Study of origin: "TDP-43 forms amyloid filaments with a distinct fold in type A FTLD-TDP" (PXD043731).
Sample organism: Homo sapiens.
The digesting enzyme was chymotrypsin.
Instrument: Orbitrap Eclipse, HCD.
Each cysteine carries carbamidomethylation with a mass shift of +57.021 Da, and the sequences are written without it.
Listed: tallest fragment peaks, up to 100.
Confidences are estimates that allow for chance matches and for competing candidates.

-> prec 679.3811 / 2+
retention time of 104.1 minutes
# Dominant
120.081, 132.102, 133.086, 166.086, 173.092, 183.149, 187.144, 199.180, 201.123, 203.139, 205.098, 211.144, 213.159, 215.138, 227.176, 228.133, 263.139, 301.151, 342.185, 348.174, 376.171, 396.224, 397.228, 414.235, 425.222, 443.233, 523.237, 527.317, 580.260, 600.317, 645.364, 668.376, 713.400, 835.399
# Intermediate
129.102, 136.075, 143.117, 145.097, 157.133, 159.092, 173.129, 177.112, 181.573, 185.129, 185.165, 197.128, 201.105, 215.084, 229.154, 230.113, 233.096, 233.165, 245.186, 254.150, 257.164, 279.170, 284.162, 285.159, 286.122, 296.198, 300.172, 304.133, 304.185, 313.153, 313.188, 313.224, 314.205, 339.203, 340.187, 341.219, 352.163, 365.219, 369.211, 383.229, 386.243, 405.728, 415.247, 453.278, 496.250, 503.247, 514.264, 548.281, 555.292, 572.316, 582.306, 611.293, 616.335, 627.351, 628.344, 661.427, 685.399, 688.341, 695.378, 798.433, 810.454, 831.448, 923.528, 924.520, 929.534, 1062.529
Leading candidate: ITGAALWPIMTAL, 99%
Modifications: none; Theoretical neutral mass: 1356.7475 Da; Error: +0.1 ppm; Intensity explained: 27%; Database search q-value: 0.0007; Order not shown by the fragments: I1-T2, G3-A5
Identified fragments: 132.102 [y1], 159.092 [Imm-W], 185.129 [y2-18], 187.144 [a2], 197.128 [b2-18], 203.139 [y2], 215.138 [b2], 230.113 [internal-TGA], 254.150 [b3-18], 286.122 [internal-MTA-18], 301.151 [internal-TGAA], 304.133 [internal-MTA], 304.185 [y3], 313.188 [internal-GAAL], 342.185 [internal-PIM], 396.224 [b5-18], 414.235 [b5], 443.233 [internal-PIMT], 527.317 [b6], 627.351 [y6-18], 645.364 [y6], 685.399 [a7], 695.378 [b7-18], 713.400 [b7], 810.454 [b8], 831.448 [y7], 923.528 [b9]